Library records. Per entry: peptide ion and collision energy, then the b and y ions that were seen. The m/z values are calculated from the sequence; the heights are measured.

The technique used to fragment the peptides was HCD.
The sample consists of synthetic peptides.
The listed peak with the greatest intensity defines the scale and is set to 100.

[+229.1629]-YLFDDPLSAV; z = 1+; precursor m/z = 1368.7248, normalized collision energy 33
393.234	28	b1
486.292	3	y5
506.318	23	b2
653.386	12	b3
768.413	39	b4
883.440	100	b5
980.493	6	b6
1093.577	9	b7
1180.609	6	b8
1251.646	4	b9

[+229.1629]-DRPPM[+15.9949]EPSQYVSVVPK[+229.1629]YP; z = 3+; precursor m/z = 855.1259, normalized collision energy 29
116.071	3	y1
279.134	2	y2
345.197	5	b1
367.226	12	y4^2+
416.760	5	y5^2+
421.723	1	b5^2+
486.245	10	b6^2+
501.298	5	b2
534.771	1	b7^2+
578.287	2	b8^2+
636.392	5	y3
642.316	14	b9^2+
723.848	30	b10^2+
733.445	100	y4
773.382	35	b11^2+
796.948	1	y12^2+
816.898	33	b12^2+
832.513	23	y5
866.432	28	b13^2+
915.966	39	b14^2+
931.581	5	y6
971.482	2	b6
1018.613	15	y7
1032.040	2	y16^2+
1110.090	2	y17^2+
1117.682	5	y8
1280.745	2	y9
1283.625	1	b9
1830.926	2	b14

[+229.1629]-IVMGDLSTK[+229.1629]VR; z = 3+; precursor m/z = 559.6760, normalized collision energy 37
175.119	26	y1
274.187	2	y2
343.254	17	b1
442.323	15	b2
466.808	100	y6^2+
552.832	2	y8^2+
573.363	6	b3
618.353	8	y9^2+
630.385	6	b4
667.887	25	y10^2+
702.420	11	b9^2+
745.412	58	b5
819.525	4	y5
858.496	2	b6
932.609	2	y6
1104.657	6	y8
1235.698	6	y9
1334.766	4	y10

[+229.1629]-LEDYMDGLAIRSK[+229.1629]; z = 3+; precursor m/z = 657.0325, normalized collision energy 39
310.208	2	y3^2+
343.254	12	b1
366.750	2	y4^2+
376.276	13	y1
402.269	3	y5^2+
458.811	1	y6^2+
463.308	20	y2
472.297	9	b2
487.321	100	y7^2+
544.835	2	y8^2+
587.324	26	b3
610.355	2	y9^2+
619.409	2	y3
691.887	19	y10^2+
749.400	4	y11^2+
750.387	12	b4
753.895	1	b11^2+
803.530	1	y5
813.922	6	y12^2+
881.428	3	b5
973.636	3	y7
996.455	15	b6
1053.476	8	b7
1088.662	1	y8
1166.560	2	b8
1237.597	2	b9

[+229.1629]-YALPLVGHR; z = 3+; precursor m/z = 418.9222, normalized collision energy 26
175.119	9	y1
185.103	2	y3^2+
234.638	7	y4^2+
312.178	3	y2
339.706	27	y6^2+
369.199	44	y3
393.234	6	b1
464.271	47	b2
468.268	62	y4
577.355	100	b3
581.352	24	y5
674.407	2	b4
678.405	23	y6
787.492	21	b5

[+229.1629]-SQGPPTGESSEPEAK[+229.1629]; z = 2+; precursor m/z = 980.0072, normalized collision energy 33
317.202	24	b1
376.276	33	y1
445.261	45	b2
447.313	34	y2
502.282	51	b3
599.335	5	b4
673.408	100	y4
729.370	38	y12^2+
797.435	17	b6
802.451	12	y5
889.483	14	y6
976.515	25	y7
983.500	20	b8
1070.532	5	b9
1157.564	4	b10
1162.579	14	y9
1286.606	44	b11
1360.679	15	y11
1457.732	20	y12
1512.702	5	b13
1514.754	20	y13

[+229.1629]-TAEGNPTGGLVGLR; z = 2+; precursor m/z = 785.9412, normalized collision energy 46
175.119	100	y1
288.203	5	y2
331.218	49	b1
345.224	12	y3
402.255	28	b2
444.293	10	y4
531.298	34	b3
557.377	4	y5
588.319	30	b4
614.398	5	y6
671.420	10	y7
702.362	72	b5
772.468	3	y8
799.415	3	b6
869.520	13	y9
900.462	4	b7
957.484	4	b8
983.563	2	y10
1014.505	12	b9
1040.585	7	y11
1127.589	2	b10
1169.627	1	y12
1240.664	3	y13